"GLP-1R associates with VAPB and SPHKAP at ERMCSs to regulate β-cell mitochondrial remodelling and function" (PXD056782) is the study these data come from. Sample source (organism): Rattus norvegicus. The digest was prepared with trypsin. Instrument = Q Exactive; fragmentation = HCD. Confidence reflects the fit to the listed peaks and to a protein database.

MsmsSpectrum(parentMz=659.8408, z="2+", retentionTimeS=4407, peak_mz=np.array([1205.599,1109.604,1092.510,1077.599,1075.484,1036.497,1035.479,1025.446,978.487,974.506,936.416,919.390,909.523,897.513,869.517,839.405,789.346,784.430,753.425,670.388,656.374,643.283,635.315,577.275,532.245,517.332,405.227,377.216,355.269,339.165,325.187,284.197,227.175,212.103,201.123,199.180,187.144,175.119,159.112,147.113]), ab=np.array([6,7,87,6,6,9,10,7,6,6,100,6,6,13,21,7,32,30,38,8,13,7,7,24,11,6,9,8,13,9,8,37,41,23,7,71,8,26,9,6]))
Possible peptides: {"LLGVFEQNQDR": 0.99}
Formula: C57H91N17O19; Calculated monoisotopic mass: 1317.6677 Da; Error: -0.5 ppm; Intensity explained: 58%; Backbone bonds with an ion: 7 of 10
Labelled peaks:
m/z 936.416: y7
m/z 1092.510: y9
m/z 199.180: a2
m/z 227.175: b2
m/z 284.197: b3
m/z 789.346: y6
m/z 175.119: y1
m/z 532.245: y4
m/z 1035.479: y8
m/z 643.283: y5-NH3
m/z 1205.599: y10
m/z 919.390: y7-NH3
m/z 1075.484: y9-NH3